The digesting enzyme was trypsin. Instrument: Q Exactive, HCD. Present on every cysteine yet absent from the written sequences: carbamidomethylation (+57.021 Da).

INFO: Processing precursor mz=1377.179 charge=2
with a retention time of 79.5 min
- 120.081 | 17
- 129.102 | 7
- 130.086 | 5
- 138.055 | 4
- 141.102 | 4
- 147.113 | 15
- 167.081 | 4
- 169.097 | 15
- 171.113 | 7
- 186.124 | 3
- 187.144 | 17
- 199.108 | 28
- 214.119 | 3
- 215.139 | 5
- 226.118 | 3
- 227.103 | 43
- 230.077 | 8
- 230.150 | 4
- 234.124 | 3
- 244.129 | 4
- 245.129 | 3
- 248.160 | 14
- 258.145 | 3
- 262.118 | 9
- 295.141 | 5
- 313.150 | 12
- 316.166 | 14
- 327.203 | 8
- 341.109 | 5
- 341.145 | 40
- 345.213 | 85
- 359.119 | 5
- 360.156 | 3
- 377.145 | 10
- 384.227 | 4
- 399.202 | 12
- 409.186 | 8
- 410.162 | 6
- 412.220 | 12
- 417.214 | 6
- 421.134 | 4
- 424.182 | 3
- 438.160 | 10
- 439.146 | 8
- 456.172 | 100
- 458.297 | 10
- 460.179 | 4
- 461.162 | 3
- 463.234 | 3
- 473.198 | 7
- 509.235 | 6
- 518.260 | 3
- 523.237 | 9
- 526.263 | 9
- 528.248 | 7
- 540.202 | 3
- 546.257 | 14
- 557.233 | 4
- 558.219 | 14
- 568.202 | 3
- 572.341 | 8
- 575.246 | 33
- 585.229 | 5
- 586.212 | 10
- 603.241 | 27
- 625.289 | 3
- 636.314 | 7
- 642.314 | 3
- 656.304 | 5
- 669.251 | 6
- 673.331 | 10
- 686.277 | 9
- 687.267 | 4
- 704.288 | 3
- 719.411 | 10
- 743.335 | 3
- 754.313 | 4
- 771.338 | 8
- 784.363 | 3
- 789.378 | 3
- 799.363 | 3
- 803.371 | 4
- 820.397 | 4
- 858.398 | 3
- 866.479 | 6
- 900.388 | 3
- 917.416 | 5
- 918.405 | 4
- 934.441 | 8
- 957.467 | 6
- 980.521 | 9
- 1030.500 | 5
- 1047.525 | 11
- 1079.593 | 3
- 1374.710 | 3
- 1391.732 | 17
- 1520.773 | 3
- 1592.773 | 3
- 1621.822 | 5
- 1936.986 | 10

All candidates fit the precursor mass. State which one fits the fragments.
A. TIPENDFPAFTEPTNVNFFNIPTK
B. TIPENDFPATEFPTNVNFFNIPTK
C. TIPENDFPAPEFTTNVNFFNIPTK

Select A (TIPENDFPAFTEPTNVNFFNIPTK). Number of matched b and y ions: 14 for A, 12 for B and 11 for C.

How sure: very high
Matched peaks:
120.08,Imm-F
129.10,y1-H2O
130.09,y1-NH3
147.11,y1
187.14,a2
215.14,b2
230.15,y2-H2O
248.16,y2
295.14,int(PTN-H2O)
313.15,int(PTN)
316.17,int(FPA)
327.20,y3-H2O
341.11,int(END-H2O)
341.15,int(PEN)
345.21,y3
359.12,int(END)
360.16,int(DFP)
377.15,int(NDF)
409.19,int(NFF)
412.22,int(PTNV)
417.21,int(PAFT)
456.17,int(PEND)
458.30,y4
463.23,int(FPAF)
526.26,int(PTNVN)
546.26,int(PAFTE)
572.34,y5
603.24,int(PENDF)
673.33,int(PTNVNF)
719.41,y6
799.36,b7-H2O
866.48,y7
980.52,y8
1079.59,y9
1374.71,y12-NH3
1391.73,y12
1520.77,y13
1621.82,y14
1936.99,y17